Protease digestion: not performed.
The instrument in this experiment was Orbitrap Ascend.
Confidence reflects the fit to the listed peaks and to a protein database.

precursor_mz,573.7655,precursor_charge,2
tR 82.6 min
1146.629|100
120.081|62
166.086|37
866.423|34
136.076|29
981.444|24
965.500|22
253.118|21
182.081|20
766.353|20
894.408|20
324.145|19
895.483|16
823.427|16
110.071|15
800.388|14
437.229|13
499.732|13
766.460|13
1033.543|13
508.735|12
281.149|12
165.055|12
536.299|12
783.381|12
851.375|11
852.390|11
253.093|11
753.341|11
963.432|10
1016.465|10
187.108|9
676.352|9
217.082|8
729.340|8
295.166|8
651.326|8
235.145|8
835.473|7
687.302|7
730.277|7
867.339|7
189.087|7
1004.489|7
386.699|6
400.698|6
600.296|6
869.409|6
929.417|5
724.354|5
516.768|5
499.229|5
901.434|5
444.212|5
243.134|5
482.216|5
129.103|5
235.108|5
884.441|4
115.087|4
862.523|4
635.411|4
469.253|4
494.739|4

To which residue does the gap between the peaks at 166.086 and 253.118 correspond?
The difference is 87.032, which corresponds to serine (S), residue mass 87.032.

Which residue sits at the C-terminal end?
Phenylalanine, symbol F.

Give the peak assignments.
y1 +F: 166.09
y2 +S: 253.12
b2 +WH: 324.15
b3 +I: 437.23
b4 +V: 536.30
b5 +D: 651.33
b6 +D: 766.35
b7 +Q: 894.41
b8 +S: 981.44
y2-H2O: 235.11
b8-H2O: 963.43
b8-H2O++: 482.22
Imm-H: 110.07
Imm-F: 120.08

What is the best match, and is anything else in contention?
WHIVDDQSF
Confidence: confident, 99%